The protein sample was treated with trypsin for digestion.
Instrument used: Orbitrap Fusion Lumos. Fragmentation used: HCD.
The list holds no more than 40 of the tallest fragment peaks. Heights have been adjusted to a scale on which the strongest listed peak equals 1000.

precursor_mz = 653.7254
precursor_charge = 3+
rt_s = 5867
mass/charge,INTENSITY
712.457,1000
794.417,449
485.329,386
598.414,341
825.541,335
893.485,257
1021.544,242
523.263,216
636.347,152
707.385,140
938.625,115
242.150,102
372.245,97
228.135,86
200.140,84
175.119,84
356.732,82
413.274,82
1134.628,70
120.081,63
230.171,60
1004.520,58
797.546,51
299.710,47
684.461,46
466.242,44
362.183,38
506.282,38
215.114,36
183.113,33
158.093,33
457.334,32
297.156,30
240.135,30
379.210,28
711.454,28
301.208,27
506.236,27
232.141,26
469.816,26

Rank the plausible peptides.
[+229.1629]-AALINILQVSAIGSFGR
Confidence: 0.99

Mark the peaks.
y1 = 175.119; y2 = 232.141; y3 = 379.210; y4 = 466.242; y5 = 523.263; y6 = 636.347; y7 = 707.385; y8 = 794.417; y9 = 893.485; y10 = 1021.544; y11 = 1134.628; b1 = 301.208; b2 = 372.245; b3 = 485.329; b4 = 598.414; b5 = 712.457; b6 = 825.541; b7 = 938.625; y1-NH3 = 158.093; y2-NH3 = 215.114; y3-NH3 = 362.183; y5-NH3 = 506.236; y10-NH3 = 1004.520; a3 = 457.334; a5 = 684.461; a6 = 797.546; int(IN-CO) = 200.140; int(IN) = 228.135; int(LQ) = 242.150; Imm-F = 120.081; tag ion = 230.171

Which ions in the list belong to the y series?
y1, y2, y3, y4, y5, y6, y7, y8, y9, y10 and y11.